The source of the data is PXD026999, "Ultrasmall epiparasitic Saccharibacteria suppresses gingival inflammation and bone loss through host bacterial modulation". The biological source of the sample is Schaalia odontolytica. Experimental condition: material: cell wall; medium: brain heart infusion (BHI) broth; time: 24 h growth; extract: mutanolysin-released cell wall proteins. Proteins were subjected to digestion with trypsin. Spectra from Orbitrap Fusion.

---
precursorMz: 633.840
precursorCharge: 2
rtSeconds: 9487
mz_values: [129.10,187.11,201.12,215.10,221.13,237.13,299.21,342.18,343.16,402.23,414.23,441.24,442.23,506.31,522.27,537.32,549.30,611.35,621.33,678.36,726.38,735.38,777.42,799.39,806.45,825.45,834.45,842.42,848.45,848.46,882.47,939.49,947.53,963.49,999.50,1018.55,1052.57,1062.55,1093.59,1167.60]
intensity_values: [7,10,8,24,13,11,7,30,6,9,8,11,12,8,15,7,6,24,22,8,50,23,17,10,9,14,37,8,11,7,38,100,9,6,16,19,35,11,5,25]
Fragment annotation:
* 1018.55 = y10+
* 221.13 = a2+
* 848.45 = y8+
* 402.23 = y4+
* 201.12 = y2-NH3+
* 129.10 = y1-H2O+
* 549.30 = y5+
Plausible peptides:
* TFGLDAIFPSAK [probable]
Modified residues: none
Chemical formula: C60H91N13O17
Explained intensity: 11%
Bonds covered: 4 of 11
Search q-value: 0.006
Measured neutral mass: 1265.665 Da